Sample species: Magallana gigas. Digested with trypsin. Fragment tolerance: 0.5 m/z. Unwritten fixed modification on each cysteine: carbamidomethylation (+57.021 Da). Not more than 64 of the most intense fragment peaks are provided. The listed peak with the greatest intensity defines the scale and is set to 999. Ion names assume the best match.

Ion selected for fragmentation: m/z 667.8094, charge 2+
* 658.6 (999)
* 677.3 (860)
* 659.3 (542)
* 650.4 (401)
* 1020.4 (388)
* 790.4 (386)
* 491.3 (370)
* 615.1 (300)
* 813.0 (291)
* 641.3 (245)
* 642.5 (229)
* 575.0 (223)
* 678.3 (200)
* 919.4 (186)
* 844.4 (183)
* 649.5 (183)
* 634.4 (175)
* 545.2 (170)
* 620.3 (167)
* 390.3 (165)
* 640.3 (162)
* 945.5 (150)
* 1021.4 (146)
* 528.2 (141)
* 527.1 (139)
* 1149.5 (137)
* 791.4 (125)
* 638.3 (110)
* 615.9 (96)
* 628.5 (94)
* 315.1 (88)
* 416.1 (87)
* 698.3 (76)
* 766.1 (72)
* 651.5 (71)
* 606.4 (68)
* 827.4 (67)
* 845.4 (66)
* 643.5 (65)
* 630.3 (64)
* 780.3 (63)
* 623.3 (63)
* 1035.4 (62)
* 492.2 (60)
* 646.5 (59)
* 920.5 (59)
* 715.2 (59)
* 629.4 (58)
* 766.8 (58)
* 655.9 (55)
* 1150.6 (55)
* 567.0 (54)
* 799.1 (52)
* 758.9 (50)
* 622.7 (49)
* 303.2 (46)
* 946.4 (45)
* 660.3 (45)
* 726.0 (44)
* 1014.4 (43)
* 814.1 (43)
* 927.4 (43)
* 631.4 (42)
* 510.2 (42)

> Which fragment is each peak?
{"303.2": "y2", "390.3": "y3", "491.3": "y4", "620.3": "y5", "677.3": "y6", "790.4": "y7", "919.4": "y8", "1020.4": "y9", "1149.5": "y10", "315.1": "b3", "416.1": "b4", "545.2": "b5", "715.2": "b7", "844.4": "b8", "945.5": "b9", "527.1": "b5-H2O", "528.2": "b5-NH3", "640.3": "b6-H2O", "641.3": "b6-NH3", "698.3": "b7-NH3", "827.4": "b8-NH3", "927.4": "b9-H2O", "1014.4": "b10-H2O", "630.3": "a6", "658.6": "prec-H2O²⁺", "492.2": "y4 M+1", "678.3": "y6 M+1", "791.4": "y7 M+1", "845.4": "b8 M+1", "920.5": "y8 M+1", "946.4": "b9 M+1", "1021.4": "y9 M+1", "1150.6": "y10 M+1"}

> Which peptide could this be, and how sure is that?
* NAETELGETSQR 99%

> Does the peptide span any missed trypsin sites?
Zero.

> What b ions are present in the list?
b3, b4, b5, b7, b8 and b9.